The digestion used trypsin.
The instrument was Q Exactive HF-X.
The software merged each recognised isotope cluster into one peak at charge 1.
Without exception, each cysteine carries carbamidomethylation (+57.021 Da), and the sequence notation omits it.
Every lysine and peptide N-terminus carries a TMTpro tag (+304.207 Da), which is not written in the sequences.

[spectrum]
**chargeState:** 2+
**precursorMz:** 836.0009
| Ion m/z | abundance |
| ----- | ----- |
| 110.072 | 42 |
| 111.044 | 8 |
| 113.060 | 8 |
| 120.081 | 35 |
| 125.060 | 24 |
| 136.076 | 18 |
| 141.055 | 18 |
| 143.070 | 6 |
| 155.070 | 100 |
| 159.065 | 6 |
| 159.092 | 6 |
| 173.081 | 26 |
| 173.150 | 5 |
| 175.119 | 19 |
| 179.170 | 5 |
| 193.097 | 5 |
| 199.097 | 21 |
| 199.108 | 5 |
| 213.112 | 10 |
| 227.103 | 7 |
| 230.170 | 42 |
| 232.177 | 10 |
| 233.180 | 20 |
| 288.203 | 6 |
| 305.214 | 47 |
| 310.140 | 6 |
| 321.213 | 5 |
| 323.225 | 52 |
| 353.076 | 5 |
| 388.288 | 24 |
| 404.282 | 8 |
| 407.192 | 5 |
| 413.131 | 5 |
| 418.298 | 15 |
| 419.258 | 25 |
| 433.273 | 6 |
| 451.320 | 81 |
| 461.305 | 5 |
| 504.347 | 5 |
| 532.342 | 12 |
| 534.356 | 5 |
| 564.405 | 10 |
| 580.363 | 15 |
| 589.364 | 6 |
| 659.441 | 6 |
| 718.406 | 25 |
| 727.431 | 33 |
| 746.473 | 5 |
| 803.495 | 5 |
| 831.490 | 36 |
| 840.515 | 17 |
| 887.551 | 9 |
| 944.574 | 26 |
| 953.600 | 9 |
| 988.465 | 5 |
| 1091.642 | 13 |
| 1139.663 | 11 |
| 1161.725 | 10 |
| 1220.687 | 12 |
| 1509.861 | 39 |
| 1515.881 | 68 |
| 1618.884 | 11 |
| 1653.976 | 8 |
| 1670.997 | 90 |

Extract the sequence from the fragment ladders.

The precursor's neutral mass is 1669.987 Da, given m/z 836.0009 and charge 2+.

y ladder as read from the C-terminus, with water plus a proton (19.018) as the base:
y1 451.320: +432.302 = K(+304.21)
y2 580.363: +129.043 = E
y3 727.431: +147.068 = F
y4 840.515: +113.084 = L/I
y5 953.600: +113.085 = L/I
y ion 1139.663: +186.063 = a gap consistent with W, or A + D, or E + G
From the end of the y ladder to the whole peptide (MH+): 531.33 = a gap consistent with A + R, or L/I + N, or Q + V, after taking off the terminal +304.21

b series, N-terminal end first, starting from the mass of a proton (1.007):
b1 419.258: +418.251 = N with the terminal +304.21
b2 532.342: +113.084 = L/I
b3 589.364: +57.022 = G
b4 718.406: +129.042 = E
b5 831.490: +113.084 = L/I
b6 944.574: +113.084 = L/I
b7 1091.642: +147.068 = F
b8 1220.687: +129.045 = E
MH+ less water exceeds the last b ion by 432.30, corresponding to K(+304.21)

Spectrum assigned to NLGELIFEK (calc. 1669.990 Da). The ladders do not distinguish L from I.

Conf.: high, 99%
Peak annotations: 1670.997 -> prec; 451.320 -> y1; 305.214 -> whole tag; 831.490 -> b5; 120.081 -> imm F; 727.431 -> y3; 944.574 -> b6; 718.406 -> b4; 419.258 -> b1; 840.515 -> y4; 580.363 -> y2; 1091.642 -> b7; 532.342 -> b2; 1220.687 -> b8; 1139.663 -> y7; 953.600 -> y5; 589.364 -> b3; 504.347 -> a2; 803.495 -> a5